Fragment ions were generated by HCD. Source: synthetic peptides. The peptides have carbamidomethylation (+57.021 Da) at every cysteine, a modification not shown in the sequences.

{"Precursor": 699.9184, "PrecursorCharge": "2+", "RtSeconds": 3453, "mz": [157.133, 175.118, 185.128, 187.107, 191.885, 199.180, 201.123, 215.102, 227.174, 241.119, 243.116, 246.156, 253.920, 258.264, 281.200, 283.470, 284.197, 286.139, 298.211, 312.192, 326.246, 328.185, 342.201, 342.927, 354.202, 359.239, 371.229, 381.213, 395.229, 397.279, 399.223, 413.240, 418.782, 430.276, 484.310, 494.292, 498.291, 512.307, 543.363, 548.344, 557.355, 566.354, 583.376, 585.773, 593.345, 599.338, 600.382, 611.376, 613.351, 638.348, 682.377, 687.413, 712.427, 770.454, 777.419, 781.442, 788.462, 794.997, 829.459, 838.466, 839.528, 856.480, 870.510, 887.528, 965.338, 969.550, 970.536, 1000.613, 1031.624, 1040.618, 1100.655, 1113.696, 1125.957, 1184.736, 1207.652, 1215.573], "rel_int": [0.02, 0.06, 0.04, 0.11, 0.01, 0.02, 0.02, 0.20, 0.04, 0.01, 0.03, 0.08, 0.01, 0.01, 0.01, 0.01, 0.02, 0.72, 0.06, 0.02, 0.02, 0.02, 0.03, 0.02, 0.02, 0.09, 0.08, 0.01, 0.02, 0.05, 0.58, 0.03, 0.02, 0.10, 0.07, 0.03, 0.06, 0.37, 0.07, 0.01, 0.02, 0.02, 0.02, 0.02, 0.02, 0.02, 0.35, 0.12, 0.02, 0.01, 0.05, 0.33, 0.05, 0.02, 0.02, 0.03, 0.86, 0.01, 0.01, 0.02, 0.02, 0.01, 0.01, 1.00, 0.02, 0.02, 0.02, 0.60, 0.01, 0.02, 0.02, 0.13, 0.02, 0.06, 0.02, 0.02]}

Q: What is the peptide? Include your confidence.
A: DVALLVTSGLALAR
Conf.: high, 99%
Alternatives: none

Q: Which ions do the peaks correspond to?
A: int(AL-CO) = 157.133, y1 = 175.118, int(AL) = 185.128, a2 = 187.107, int(LL-CO) = 199.180, int(VT) = 201.123, b2 = 215.102, int(LL) = 227.174, y2 = 246.156, int(VAL) = 284.197, b3 = 286.139, int(ALL) = 298.211, int(LLV) = 326.246, y3 = 359.239, a4 = 371.229, b4-H2O = 381.213, int(VALL) = 397.279, b4 = 399.223, y4 = 430.276, a5 = 484.310, b5-H2O = 494.292, b5 = 512.307, y5 = 543.363, y11-H2O 2+ = 548.344, y11 2+ = 557.355, a6 = 583.376, y6 = 600.382, b6 = 611.376, y7 = 687.413, b7 = 712.427, y8-H2O = 770.454, b8-H2O = 781.442, y8 = 788.462, b9-H2O = 838.466, b9 = 856.480, y9-NH3 = 870.510, y9 = 887.528, y10 = 1000.613, y11 = 1113.696, y12 = 1184.736

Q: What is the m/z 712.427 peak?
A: The peak at m/z 712.427 is b7: the first 7 residues (DVALLVT), charge 1+.

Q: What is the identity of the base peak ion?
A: The ion y9 gives the peak at m/z 887.528; it corresponds to the last 9 residues (VTSGLALAR), charge 1+.

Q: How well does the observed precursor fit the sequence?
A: A theoretical m/z of 699.9194 puts the error at -1.4 ppm.

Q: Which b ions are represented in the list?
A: b2, b3, b4, b5, b6, b7 and b9.